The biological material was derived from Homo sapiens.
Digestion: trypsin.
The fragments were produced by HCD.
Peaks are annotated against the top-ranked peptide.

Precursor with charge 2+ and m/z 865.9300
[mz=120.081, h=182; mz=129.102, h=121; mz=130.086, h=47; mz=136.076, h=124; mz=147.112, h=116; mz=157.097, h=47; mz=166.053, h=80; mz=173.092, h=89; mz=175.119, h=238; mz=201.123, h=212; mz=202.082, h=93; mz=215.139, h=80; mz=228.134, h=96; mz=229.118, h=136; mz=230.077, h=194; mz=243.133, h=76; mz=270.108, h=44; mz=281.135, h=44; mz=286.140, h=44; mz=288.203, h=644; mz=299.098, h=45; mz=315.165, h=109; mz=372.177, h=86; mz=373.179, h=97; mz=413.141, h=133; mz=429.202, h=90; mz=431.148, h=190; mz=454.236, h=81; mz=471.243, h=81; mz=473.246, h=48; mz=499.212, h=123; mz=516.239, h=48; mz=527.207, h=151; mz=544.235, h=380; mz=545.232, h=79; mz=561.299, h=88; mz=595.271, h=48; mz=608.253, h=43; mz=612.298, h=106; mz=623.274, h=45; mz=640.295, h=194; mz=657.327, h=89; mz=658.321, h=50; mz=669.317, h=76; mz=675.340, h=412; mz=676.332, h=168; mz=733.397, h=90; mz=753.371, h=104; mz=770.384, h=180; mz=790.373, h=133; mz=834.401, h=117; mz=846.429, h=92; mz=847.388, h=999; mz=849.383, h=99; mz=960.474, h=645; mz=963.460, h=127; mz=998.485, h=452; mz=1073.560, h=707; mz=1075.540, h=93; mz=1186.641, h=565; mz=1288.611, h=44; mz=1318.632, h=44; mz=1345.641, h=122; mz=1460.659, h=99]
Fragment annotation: y1 = 175.119, internal DL-CO = 201.123, a2 = 202.082, internal NI = 228.134, internal DL = 229.118, b2 = 230.077, internal LGD = 286.140, y2 = 288.203, b3-H2O = 299.098, internal SNI = 315.165, b4-H2O = 413.141, b4 = 431.148, a5 = 516.239, b5-NH3 = 527.207, b5 = 544.235, b6-NH3 = 640.295, y6-NH3 = 658.321, y6 = 675.340, b7-NH3 = 753.371, y7 = 790.373, y8 = 847.388, y9 = 960.474, y10 = 1073.560, y11 = 1186.641
Peptide: DNSNIILLGDSQGDLR with an M+1 precursor (0.90)
Mods: none
Theoretical neutral mass: 1728.8642 Da
Matched intensity: 62%
Cleavages seen: 10 of 15
Taxon: Homo sapiens
Precursor neutral mass: 1729.845 Da (M+1 peak)